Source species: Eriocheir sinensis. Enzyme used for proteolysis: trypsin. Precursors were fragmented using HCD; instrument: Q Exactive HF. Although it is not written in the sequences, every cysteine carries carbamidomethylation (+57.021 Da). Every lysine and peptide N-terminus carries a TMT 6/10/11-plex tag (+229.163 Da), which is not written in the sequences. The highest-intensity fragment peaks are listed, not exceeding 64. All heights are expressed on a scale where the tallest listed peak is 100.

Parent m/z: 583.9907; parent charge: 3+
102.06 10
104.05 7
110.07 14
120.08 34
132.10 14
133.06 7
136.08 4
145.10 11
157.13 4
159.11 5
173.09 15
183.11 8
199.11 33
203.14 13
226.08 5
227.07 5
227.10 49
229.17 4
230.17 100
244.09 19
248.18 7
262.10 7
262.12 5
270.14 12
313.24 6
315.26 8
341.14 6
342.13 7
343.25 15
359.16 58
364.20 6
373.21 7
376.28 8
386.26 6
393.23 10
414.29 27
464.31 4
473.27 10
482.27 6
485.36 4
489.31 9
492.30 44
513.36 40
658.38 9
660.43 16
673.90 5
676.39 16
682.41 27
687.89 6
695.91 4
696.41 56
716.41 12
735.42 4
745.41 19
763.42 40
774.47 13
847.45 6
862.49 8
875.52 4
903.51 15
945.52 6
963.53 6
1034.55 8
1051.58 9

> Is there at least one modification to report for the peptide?
No, none to report.

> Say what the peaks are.
* 133.06 = y(1) +N
* 262.10 = y(2) +E
* 359.16 = y(3) +P
* 716.41 = y(4) +K
* 847.45 = y(5) +M
* 343.25 = b(1) +I
* 414.29 = b(2) +A
* 513.36 = b(3) +V
* 660.43 = b(4) +F
* 774.47 = b(5) +N
* 903.51 = b(6) +E
* 1034.55 = b(7) +M
* 696.41 = b(8)^2 +K
* 244.09 = y(2)-H2O
* 341.14 = y(3)-H2O
* 342.13 = y(3)-NH3
* 687.89 = b(8)-NH3^2
* 315.26 = a(1)
* 485.36 = a(3)
* 875.52 = a(6)
* 102.06 = imm(E)
* 104.05 = imm(M)
* 120.08 = imm(F)
* 230.17 = intact tag

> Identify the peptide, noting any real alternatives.
IAVFNEMKPEN
Match probability: 0.99

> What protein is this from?
Glyceraldehyde-3-phosphate dehydrogenase (D7RF64), residues 71 to 81.